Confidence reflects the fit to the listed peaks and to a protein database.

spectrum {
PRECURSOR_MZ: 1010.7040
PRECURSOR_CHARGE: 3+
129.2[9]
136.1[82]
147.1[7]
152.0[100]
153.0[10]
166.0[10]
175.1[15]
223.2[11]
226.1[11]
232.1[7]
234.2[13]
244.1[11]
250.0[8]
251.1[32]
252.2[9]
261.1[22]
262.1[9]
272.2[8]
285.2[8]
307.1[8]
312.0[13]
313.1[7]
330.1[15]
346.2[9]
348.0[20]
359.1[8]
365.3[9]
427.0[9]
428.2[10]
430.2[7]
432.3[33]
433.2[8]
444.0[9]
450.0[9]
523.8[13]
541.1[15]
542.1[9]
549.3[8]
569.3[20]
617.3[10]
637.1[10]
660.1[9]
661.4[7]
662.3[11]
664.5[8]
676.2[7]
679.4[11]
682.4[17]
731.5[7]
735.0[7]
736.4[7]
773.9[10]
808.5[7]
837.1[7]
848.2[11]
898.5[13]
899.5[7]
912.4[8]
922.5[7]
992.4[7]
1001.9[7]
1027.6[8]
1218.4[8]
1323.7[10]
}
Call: no reliable match
Precursor neutral mass: 3029.090 Da

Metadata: Origin (species): Mus musculus. The peptides were measured on Orbitrap Fusion Lumos. Fragment m/z values are accurate only to about 0.5.